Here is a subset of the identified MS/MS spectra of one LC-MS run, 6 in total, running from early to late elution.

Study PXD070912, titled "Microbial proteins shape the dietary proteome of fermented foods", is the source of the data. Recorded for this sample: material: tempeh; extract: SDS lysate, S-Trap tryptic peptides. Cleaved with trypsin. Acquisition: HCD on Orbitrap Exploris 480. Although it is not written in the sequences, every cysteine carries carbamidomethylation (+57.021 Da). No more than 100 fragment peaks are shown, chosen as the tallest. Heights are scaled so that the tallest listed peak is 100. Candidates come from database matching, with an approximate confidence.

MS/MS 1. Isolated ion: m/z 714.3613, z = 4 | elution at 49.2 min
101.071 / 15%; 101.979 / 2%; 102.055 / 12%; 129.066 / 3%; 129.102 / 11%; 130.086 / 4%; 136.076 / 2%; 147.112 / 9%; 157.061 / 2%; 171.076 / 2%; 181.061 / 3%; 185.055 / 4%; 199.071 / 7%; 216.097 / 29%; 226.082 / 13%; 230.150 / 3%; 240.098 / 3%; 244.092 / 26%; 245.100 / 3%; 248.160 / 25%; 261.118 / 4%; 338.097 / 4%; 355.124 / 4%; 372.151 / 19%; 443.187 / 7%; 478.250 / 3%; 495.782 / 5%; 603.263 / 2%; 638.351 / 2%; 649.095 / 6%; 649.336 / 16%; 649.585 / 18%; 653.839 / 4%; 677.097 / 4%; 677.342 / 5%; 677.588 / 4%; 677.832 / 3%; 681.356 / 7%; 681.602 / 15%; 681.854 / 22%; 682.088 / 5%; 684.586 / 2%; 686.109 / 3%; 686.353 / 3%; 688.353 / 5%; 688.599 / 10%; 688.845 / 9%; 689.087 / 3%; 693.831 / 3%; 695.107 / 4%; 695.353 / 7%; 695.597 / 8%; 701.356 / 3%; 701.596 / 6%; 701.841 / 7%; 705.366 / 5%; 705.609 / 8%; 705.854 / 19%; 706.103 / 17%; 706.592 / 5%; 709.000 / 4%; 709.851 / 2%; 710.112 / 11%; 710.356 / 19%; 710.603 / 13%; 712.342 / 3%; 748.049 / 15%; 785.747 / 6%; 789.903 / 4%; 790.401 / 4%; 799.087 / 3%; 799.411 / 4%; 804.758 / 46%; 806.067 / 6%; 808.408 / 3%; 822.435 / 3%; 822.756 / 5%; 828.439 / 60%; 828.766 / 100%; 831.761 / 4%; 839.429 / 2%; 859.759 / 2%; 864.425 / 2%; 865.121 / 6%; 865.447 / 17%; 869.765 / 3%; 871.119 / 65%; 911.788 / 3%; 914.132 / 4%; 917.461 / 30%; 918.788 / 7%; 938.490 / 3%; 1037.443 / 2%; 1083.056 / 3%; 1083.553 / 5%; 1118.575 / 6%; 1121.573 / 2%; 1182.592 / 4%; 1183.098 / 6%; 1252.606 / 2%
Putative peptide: NEQAGLVGHRDVTDVTGDRGVTVTETK (almost certain)
Error: -2.0 ppm | Bonds covered: 13 of 26 | Precursor neutral mass: 2853.416 Da | Order not shown by the fragments: V7-D11, T13-D14, V15-D18, R19-V23, T24-E25
Peaks accounted for: y1 = 147.112; y2 = 248.160; y4 = 478.250; y9^2 = 495.782; y13^2 = 681.854; y15^2 = 789.903; y16^2 = 839.429; y21^2 = 1121.573; y21^3 = 748.049; y22^3 = 785.747; y23^3 = 804.758; y24^3 = 828.439; y25^3 = 871.119; y26^3 = 914.132; b2 = 244.092; b3 = 372.151; b4 = 443.187; b25^3 = 869.765; y1-18 = 129.102; y1-17 = 130.086; y2-18 = 230.150; b2-18 = 226.082; b3-17 = 355.124; a2 = 216.097; parent-18^4 = 709.851; parent-17^4 = 710.112; internal AG = 129.066; immonium Q = 101.071; immonium E = 102.055; y15^2+i = 790.401; y24^3+i = 828.766

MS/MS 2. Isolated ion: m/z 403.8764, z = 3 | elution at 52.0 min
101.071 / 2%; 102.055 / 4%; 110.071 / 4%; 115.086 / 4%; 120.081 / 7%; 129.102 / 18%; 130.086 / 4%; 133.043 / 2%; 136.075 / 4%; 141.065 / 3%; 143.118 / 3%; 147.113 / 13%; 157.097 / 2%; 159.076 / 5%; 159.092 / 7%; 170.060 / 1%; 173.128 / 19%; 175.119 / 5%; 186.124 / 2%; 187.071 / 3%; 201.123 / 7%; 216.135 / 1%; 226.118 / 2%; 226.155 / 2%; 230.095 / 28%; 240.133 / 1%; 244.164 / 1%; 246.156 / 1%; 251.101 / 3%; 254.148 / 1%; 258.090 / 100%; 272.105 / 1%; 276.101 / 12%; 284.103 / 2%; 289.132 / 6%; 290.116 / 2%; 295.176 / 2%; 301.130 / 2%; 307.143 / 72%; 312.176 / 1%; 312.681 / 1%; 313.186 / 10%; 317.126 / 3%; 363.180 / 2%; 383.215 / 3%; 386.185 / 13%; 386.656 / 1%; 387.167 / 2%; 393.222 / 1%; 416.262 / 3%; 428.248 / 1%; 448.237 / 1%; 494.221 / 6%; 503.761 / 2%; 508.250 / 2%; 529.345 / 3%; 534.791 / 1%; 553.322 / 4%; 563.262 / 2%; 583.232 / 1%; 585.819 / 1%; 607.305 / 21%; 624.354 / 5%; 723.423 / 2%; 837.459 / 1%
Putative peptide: GEWNVAGIAHR (highly likely)
Error: +1.9 ppm | Bonds covered: 8 of 10 | Precursor neutral mass: 1208.607 Da | Order not shown by the fragments: G1-E2, G7-I8
Peaks accounted for: y1 = 175.119; y2 = 312.176; y3 = 383.215; y5 = 553.322; y6 = 624.354; y6^2 = 312.681; y7 = 723.423; y8 = 837.459; b2 = 187.071; y9-17^2 = 503.761; a2 = 159.076; immonium E = 102.055; immonium H = 110.071; immonium W = 159.092

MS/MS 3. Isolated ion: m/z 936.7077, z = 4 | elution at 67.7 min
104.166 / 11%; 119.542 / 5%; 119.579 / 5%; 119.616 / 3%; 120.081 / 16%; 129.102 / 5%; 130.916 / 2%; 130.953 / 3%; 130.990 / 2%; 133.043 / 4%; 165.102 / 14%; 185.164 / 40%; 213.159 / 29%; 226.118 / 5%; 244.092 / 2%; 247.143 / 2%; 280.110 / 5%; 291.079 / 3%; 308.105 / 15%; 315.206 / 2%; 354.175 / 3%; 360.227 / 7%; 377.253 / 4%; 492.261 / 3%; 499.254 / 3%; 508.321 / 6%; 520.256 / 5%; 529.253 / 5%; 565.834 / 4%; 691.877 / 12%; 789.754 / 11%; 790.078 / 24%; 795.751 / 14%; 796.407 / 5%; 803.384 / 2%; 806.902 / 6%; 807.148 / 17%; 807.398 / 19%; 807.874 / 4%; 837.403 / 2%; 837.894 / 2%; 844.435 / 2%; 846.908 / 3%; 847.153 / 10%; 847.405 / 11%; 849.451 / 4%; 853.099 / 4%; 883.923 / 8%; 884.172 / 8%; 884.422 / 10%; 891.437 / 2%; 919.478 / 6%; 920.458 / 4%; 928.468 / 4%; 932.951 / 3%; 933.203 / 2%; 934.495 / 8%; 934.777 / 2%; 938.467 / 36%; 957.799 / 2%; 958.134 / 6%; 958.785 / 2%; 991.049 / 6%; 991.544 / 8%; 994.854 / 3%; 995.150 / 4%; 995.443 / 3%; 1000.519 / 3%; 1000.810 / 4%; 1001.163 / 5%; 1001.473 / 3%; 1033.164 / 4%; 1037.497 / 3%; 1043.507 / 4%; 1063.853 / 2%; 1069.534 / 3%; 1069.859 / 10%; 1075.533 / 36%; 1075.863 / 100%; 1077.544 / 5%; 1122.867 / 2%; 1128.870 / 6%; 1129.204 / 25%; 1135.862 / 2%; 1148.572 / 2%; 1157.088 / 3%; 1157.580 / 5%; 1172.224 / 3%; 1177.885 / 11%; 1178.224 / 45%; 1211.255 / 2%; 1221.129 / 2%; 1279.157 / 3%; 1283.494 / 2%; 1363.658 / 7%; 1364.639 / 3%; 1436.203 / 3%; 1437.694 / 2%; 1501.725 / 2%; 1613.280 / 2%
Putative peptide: LVFCPQQAEDDKCGDIGISIDHDDGTRRLVVSK (highly likely)
Error: -0.7 ppm | Bonds covered: 12 of 32 | Precursor neutral mass: 3742.802 Da | Order not shown by the fragments: L1-V2, P5-Q7, A8-D11, C13-D15, G17-I18, S19-D21, H22-D23, G25-K33
Peaks accounted for: y9^2 = 508.321; y10^2 = 565.834; y12^2 = 691.877; y15^2 = 849.451; y17^2 = 934.495; y18^2 = 991.049; y21^2 = 1157.088; y22^2 = 1221.129; y26^2 = 1436.203; y26^3 = 957.799; y29^3 = 1075.533; y30^3 = 1128.870; y31^3 = 1177.885; b2 = 213.159; b3 = 360.227; b4 = 520.256; y1-18 = 129.102; y3-18 = 315.206; y21-17^2 = 1148.572; a2 = 185.164; a4 = 492.261; internal PQQ = 354.175; immonium F = 120.081; immonium C(cam) = 133.043; y26^3+i = 958.134; y18^2+i = 991.544; y29^3+i = 1075.863; y21^2+i = 1157.580

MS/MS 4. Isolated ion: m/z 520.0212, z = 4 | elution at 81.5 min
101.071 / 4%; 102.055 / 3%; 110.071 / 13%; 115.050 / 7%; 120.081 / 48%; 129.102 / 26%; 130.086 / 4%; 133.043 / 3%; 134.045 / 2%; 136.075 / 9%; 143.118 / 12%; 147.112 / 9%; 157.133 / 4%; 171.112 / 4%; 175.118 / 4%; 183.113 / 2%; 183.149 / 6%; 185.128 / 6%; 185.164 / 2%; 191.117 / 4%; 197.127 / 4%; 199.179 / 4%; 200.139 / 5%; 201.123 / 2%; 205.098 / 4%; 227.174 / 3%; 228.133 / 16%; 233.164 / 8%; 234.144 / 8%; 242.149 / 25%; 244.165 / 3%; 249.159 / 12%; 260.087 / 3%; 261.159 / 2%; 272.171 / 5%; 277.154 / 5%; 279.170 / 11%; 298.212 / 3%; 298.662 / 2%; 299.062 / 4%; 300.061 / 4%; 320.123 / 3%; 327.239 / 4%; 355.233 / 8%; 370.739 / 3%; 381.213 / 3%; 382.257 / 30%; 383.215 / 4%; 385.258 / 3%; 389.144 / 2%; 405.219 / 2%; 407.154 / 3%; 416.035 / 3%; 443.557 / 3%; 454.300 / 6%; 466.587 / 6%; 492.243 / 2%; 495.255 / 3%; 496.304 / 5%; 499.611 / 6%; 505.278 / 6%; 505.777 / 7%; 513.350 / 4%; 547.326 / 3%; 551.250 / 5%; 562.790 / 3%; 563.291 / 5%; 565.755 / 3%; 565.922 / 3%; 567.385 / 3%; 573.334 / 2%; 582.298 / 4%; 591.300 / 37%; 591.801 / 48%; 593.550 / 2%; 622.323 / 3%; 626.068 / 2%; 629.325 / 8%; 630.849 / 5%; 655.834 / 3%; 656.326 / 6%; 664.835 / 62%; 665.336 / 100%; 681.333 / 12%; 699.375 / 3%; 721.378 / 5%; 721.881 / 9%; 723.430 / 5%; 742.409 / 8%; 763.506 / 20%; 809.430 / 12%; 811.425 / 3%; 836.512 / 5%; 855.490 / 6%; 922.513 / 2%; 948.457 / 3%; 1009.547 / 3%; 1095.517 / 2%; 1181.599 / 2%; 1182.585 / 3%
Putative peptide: AFKGFGCDTSAVINILAHR (highly likely)
Error: -0.9 ppm | Bonds covered: 6 of 18 | Precursor neutral mass: 2076.056 Da | Order not shown by the fragments: A1-T9, S10-V12, N14-I15, A17-H18
Peaks accounted for: y1 = 175.118; y3 = 383.215; y4 = 496.304; y6 = 723.430; y7 = 836.512; y10^2 = 547.326; b6-17 = 591.300; a2 = 191.117; immonium H = 110.071; immonium F = 120.081; immonium C(cam) = 133.043
Another precursor seems to contribute: GGLFGDSIKWNFSK, 3+, precursor 519.27. Ions: b2 = 115.050; y1 = 147.112; b3 = 228.133; y2 = 234.144; y3 = 381.213; y4 = 495.255; y5 = 681.333; y6 = 809.430; y7 = 922.513; y8 = 1009.547; y10 = 1181.599

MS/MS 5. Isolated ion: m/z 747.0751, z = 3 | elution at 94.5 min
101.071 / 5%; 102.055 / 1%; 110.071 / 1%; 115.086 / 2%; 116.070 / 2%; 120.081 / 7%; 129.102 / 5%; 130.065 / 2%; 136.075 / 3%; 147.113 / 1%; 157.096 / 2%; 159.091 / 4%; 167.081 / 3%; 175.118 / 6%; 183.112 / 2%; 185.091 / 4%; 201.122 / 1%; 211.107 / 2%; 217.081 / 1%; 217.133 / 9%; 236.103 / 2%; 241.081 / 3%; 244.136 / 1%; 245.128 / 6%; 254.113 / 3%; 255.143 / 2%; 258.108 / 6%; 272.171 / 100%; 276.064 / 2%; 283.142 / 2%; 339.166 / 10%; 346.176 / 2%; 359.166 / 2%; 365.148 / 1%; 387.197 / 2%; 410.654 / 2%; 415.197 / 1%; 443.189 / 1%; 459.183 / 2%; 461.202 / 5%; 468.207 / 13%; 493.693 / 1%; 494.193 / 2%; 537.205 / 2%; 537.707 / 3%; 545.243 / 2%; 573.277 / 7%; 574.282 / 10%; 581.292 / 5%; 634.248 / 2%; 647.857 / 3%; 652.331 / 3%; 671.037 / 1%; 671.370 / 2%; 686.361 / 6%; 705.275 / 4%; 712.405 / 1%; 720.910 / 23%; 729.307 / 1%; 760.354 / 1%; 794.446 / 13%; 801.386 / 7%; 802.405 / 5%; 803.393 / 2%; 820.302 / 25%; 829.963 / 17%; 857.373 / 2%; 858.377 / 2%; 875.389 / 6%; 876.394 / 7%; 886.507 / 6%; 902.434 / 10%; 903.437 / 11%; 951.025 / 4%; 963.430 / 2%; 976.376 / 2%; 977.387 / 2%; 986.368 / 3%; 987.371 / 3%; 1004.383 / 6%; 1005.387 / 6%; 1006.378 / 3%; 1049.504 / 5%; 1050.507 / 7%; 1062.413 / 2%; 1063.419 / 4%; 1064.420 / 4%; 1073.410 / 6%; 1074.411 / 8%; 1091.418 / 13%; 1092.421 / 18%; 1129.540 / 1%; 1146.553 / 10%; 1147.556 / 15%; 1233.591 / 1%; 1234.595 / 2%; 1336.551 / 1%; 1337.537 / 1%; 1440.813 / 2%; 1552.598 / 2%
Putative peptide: [Gln->pyro-Glu]-QVQELAFPGSAQDVERLLKK (highly likely)
Error: +1.2 ppm | Bonds covered: 7 of 19 | Precursor neutral mass: 2238.203 Da | Order not shown by the fragments: Q1-V2, P8-K19
Peaks accounted for: y1 = 147.113; y13 = 1440.813; y13^2 = 720.910; y14^2 = 794.446; y15^2 = 829.963; y16^2 = 886.507; y17^2 = 951.025; b2 = 211.107; b3 = 339.166; b4 = 468.207; b5 = 581.292; b6 = 652.331; y1-18 = 129.102; y13-17^2 = 712.405; a2 = 183.112; immonium Q = 101.071; immonium E = 102.055; immonium F = 120.081
Another precursor seems to contribute: SRDWCDPSSPFTDLWDPR, 3+, precursor 746.33. Ions: y1 = 175.118; y2 = 272.171; b3 = 359.166; y3 = 387.197; b4 = 545.243; y4 = 573.277; y5 = 686.361; b5 = 705.275; y6 = 801.386; b6 = 820.302; y7 = 902.434; b8 = 1004.383; y8 = 1049.504; b9 = 1091.418; y9 = 1146.553; y10 = 1233.591

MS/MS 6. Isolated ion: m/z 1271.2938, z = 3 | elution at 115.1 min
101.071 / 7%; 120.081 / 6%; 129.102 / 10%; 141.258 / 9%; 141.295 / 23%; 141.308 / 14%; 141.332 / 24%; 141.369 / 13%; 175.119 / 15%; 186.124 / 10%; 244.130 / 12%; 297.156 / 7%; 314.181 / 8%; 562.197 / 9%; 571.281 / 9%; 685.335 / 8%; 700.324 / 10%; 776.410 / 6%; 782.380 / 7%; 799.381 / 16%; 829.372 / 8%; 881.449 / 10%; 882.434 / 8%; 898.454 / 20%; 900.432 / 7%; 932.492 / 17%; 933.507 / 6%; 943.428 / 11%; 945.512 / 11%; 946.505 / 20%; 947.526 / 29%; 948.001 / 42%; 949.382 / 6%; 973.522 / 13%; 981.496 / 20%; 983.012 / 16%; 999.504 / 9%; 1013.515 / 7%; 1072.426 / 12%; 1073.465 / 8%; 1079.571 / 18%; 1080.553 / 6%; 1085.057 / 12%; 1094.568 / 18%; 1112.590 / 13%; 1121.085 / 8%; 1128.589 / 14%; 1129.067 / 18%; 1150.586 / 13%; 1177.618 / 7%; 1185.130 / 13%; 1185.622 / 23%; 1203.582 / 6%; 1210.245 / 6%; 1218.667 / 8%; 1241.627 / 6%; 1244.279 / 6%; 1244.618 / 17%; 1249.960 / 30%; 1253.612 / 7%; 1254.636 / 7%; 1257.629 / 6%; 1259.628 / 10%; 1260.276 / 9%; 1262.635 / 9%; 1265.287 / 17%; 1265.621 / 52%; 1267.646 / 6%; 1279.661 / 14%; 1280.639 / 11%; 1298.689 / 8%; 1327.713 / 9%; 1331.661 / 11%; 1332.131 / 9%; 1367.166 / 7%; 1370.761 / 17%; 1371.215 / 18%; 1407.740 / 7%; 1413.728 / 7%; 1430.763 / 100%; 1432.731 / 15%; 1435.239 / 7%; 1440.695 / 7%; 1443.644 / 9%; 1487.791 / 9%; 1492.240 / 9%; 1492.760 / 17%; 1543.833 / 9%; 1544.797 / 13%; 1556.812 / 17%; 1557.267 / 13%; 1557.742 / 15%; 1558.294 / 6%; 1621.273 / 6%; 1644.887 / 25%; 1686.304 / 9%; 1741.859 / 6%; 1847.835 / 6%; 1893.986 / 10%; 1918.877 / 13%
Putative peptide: GKQQEEENEGSNILSGFAPEFLKEAFGVNM[Oxidation]QIVR (almost certain)
Error: +1.9 ppm | Bonds covered: 19 of 33 | Precursor neutral mass: 3810.860 Da | Order not shown by the fragments: G1-K2, Q4-E5, E9-S11, N12-I13, G16-F17, P19-L22, G27-V28, N29-V33
Peaks accounted for: y1 = 175.119; y6 = 776.410; y8 = 932.492; y9 = 1079.571; y10 = 1150.586; y11 = 1279.661; y12 = 1407.740; y16 = 1893.986; y17^2 = 983.012; y19^2 = 1085.057; y20^2 = 1128.589; y21^2 = 1185.130; y23^2 = 1298.689; y26^2 = 1435.239; y27^2 = 1492.240; y29^2 = 1621.273; b2 = 186.124; b3 = 314.181; b5 = 571.281; b6 = 700.324; b7 = 829.372; b8 = 943.428; b13 = 1443.644; b17 = 1847.835; b18 = 1918.877; b24^2 = 1331.661; b25^2 = 1367.166; b26^2 = 1440.695; y11-17 = 1262.635; b3-17 = 297.156; parent-64^3 = 1249.960; parent-18^3 = 1265.287; parent-17^3 = 1265.621; immonium Q = 101.071; immonium F = 120.081; y21^2+i = 1185.622